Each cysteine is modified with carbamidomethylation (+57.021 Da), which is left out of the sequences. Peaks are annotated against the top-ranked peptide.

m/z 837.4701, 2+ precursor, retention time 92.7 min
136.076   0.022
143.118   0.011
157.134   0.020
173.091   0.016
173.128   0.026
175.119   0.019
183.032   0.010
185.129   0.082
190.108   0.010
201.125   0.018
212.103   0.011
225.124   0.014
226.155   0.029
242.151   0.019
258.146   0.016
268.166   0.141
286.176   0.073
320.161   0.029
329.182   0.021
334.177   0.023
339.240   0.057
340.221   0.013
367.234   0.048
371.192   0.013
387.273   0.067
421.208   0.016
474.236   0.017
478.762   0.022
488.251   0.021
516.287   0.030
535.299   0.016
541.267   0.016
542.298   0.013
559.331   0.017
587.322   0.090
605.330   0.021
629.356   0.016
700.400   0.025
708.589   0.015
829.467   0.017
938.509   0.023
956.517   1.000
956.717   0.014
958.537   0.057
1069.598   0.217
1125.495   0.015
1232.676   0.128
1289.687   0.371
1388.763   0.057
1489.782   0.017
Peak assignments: 175.119: y1, 387.273: y3, 956.517: y8, 478.762: y8(2+), 1069.598: y9, 535.299: y9(2+), 1232.676: y10, 1289.687: y11, 1388.763: y12, 185.129: b2, 286.176: b3, 605.330: b6, 938.509: y8-H2O, 268.166: b3-H2O, 367.234: b4-H2O, 587.322: b6-H2O, 700.400: b7-H2O, 157.134: a2, 173.091: int. AT, 173.128: int. TV-CO, 201.125: int. TV, 258.146: int. TVG, 320.161: int. VGY, 329.182: int. ATVG, 334.177: int. GYL, 421.208: int. TVGY, 136.076: imm(Y)
Sequence: IATVGYLPTQQDVLR
Certainty: secure
Not ruled out: none found
PTMs: none
Theoretical neutral mass: 1672.9148 Da
Precursor error: +6.5 ppm
Intensity explained: 85%
Backbone bonds with an ion: 8 of 14
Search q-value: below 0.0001
Protein: Guanine nucleotide-binding protein subunit alpha-11 (Gna11, P21278)
Precursor neutral mass: 1672.926 Da
Order not fixed by the main ion series: I1-A2, P8-D12, V13-L14

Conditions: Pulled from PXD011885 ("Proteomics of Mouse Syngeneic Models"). Derived from Mus musculus. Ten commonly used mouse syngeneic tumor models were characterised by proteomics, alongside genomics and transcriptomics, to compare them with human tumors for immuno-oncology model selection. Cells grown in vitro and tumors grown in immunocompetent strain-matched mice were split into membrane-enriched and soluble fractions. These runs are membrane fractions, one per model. Sample conditions: strain: F9; tumor type: teratocarcinoma; extract: membrane-enriched fraction. Digestion: trypsin. Peptides were fragmented with HCD and the spectra were recorded on Q Exactive.